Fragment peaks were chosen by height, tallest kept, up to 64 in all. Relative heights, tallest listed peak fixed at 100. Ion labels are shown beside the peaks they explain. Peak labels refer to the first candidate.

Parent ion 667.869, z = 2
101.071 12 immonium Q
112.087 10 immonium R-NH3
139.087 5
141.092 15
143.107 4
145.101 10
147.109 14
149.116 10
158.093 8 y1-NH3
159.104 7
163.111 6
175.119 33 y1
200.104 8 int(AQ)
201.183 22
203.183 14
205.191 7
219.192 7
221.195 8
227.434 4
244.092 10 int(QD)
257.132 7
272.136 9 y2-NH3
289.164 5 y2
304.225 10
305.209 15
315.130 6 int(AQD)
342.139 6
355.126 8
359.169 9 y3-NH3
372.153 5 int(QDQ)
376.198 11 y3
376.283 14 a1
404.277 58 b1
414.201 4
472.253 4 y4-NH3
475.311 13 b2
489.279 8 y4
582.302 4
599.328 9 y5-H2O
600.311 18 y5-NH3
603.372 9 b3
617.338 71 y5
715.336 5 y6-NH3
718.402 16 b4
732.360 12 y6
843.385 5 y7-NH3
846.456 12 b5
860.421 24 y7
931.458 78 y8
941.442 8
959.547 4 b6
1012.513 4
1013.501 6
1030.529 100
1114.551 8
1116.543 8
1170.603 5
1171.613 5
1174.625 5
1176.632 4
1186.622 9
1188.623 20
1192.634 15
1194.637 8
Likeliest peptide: [+304.2054]-VAQDQLSNR
Certainty: 99%
Monoisotopic mass: 1333.7257 Da
Backbone bonds with an ion: 8 of 8
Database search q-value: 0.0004
Taxon: Capra hircus
Order taken from the database: none

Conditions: The sample was obtained from Capra hircus. Recorded for this sample: strain: Anhui white goat; material: ovary; itraq mix: prepubertal and pubertal ovaries. Peptides were generated by digestion with trypsin. Measurements were performed with Q Exactive HF as the instrument.